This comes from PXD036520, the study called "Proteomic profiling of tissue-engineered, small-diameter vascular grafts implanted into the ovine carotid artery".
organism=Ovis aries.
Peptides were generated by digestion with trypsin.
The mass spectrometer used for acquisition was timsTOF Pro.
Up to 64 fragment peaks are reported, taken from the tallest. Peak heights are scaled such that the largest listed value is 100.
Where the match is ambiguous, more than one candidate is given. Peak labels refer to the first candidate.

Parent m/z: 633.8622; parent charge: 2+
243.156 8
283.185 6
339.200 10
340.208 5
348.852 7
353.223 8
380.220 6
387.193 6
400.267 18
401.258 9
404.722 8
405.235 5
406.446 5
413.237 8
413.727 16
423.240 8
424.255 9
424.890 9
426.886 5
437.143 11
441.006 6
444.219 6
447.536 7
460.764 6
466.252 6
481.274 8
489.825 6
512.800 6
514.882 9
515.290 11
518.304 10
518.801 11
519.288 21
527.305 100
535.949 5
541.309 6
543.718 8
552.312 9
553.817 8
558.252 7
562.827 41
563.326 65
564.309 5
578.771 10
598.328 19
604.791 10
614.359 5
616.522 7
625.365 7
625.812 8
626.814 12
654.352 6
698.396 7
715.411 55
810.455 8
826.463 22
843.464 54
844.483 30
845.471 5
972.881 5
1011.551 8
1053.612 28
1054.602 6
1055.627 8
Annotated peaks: 400.267 y3 | 515.290 y4 | 614.359 y5 | 715.411 y6 | 843.464 y7 | 1053.612 y9 | 527.305 y9^2 | 562.827 y10^2 | 424.255 b5 | 552.312 b6 | 698.396 y6-NH3 | 413.237 y7-H2O^2 | 413.727 y7-NH3^2 | 518.304 y9-H2O^2 | 518.801 y9-NH3^2 | 553.817 y10-H2O^2 | 339.200 PLQ internal
Suggested sequence: AAAPLQTVDRPK
Reliability: high, 99%
Also possible: n/a
Modified residues: none | Elemental formula: C55H95N17O17 | Calculated mass: 1265.7092 Da | Bond coverage: 7 of 11 | Organism: Ovis aries | Neutral mass: 1265.710 Da | Stretches of unproven order: P4-L5, R10-K12